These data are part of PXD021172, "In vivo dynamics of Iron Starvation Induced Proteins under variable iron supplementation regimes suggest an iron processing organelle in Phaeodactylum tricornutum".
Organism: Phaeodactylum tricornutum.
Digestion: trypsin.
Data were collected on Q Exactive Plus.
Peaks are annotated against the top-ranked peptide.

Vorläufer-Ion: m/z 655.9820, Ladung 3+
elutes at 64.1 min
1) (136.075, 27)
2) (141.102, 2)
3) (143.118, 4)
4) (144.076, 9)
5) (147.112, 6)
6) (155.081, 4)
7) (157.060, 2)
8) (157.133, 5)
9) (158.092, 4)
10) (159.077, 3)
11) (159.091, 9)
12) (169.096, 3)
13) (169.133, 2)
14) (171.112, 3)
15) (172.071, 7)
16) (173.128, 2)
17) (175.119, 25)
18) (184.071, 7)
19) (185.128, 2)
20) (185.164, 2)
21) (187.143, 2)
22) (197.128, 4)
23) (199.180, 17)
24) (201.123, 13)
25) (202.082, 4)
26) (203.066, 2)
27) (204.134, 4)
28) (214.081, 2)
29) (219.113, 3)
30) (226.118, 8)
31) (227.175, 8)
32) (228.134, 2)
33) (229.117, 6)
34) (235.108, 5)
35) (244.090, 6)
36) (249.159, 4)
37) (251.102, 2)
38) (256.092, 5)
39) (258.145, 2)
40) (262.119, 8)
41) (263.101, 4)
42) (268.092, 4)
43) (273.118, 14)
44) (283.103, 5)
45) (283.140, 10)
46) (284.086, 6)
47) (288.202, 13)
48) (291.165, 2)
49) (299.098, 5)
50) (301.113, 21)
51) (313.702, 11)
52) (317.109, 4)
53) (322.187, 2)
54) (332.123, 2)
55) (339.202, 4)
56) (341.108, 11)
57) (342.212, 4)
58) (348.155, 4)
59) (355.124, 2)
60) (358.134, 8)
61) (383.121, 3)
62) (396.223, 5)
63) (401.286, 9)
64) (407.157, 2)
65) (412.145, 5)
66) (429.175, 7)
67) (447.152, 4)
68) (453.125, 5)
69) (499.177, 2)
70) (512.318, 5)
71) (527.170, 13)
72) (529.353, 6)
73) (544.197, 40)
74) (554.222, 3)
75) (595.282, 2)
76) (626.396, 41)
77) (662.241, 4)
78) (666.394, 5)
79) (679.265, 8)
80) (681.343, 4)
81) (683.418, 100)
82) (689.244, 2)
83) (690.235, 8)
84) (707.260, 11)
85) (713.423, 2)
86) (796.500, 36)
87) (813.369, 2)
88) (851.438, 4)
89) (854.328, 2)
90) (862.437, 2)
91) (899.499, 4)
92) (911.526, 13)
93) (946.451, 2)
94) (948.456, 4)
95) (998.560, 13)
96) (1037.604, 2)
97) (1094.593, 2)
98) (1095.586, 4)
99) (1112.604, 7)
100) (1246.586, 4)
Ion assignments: [(175.119, "y1"), (288.202, "y2"), (401.286, "y3"), (626.396, "y5"), (313.702, "y5^2+"), (683.418, "y6"), (342.212, "y6^2+"), (796.500, "y7"), (911.526, "y8"), (998.560, "y9"), (1112.604, "y10"), (172.071, "b1"), (301.113, "b2"), (358.134, "b3"), (429.175, "b4"), (544.197, "b5"), (707.260, "b6"), (854.328, "b7"), (158.092, "y1-17"), (512.318, "y4-17"), (666.394, "y6-17"), (1094.593, "y10-18"), (1095.586, "y10-17"), (283.103, "b2-18"), (284.086, "b2-17"), (341.108, "b3-17"), (412.145, "b4-17"), (527.170, "b5-17"), (689.244, "b6-18"), (690.235, "b6-17"), (144.076, "a1"), (273.118, "a2"), (679.265, "a6"), (143.118, "internal IG-28"), (155.081, "internal GP"), (171.112, "internal IG"), (184.071, "internal NS-18"), (199.180, "internal IL-28"), (201.123, "internal DI-28"), (202.082, "internal NS"), (203.066, "internal SD"), (226.118, "internal PQ"), (227.175, "internal IL"), (229.117, "internal DI"), (244.090, "internal GAD"), (262.119, "internal FN"), (283.140, "internal GPQ"), (299.098, "internal NSD-18"), (317.109, "internal NSD"), (339.202, "internal PQI"), (396.223, "internal IGPQ"), (407.157, "internal GADY"), (136.075, "imm. Y")]
Candidate peptides: {"[Carbamidomethyl]-NEGADYFNSDIGPQILR": "65%", "NE[Carbamidomethyl]GADYFNSDIGPQILR": "20%", "none of these": "15%"}
Neutral mass: 1964.924 Da